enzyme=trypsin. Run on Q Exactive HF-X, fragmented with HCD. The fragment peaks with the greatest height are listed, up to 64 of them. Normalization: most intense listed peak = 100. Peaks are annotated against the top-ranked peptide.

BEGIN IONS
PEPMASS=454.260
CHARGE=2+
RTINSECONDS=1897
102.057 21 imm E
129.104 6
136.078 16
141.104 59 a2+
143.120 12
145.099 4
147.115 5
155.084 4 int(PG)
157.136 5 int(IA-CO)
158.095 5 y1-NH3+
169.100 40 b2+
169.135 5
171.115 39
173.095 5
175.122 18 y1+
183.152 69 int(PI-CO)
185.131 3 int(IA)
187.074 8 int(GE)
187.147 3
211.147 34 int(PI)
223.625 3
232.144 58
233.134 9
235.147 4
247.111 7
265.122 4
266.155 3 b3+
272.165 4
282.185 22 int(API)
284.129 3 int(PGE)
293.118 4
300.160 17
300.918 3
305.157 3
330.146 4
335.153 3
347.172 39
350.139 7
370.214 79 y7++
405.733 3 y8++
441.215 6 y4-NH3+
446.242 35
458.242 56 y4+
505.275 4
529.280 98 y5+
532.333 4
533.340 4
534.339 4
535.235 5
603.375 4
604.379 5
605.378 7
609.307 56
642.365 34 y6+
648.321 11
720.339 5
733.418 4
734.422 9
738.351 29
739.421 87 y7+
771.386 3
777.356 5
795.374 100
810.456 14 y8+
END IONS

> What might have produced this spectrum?
PAPIAPGER
ID confidence: confident

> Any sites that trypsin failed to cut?
No site was missed.

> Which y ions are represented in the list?
y1, y4, y5, y6, y7 and y8.

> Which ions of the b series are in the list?
b2 and b3.